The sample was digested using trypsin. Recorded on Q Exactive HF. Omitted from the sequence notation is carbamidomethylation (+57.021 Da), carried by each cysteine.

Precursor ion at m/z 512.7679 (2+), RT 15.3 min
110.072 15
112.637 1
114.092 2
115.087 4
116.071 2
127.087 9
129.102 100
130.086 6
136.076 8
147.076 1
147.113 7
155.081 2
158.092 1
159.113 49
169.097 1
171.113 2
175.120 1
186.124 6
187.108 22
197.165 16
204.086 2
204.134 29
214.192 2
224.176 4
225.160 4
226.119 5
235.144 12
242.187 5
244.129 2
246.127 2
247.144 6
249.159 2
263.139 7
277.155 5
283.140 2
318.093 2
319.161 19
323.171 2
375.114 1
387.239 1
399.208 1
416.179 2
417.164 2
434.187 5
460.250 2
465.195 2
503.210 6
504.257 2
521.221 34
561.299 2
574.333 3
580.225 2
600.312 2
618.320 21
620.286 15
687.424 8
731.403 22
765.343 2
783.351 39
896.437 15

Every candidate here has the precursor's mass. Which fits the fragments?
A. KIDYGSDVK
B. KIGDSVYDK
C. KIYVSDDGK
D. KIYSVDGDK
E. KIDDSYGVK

(C)
Series b and y, matched ions: 4 for A, 4 for B, 9 for C, 7 for D and 5 for E.

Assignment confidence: confident
Annotation:
129.102,y_1-H2O
130.086,y_1-NH3
136.076,imm. Y
147.113,y_1
186.124,y_2-H2O
187.108,y_2-NH3
204.134,y_2
214.192,a_2
224.176,b_2-H2O
225.160,b_2-NH3
235.144,YV-CO internal
242.187,b_2
249.159,IY-CO internal
263.139,YV internal
277.155,IY internal
318.093,SDD internal
319.161,y_3
375.114,SDDG internal
387.239,b_3-H2O
416.179,y_4-H2O
417.164,y_4-NH3
434.187,y_4
465.195,YVSD internal
503.210,y_5-H2O
504.257,precursor-NH3++
521.221,y_5
620.286,y_6
765.343,y_7-H2O
783.351,y_7
896.437,y_8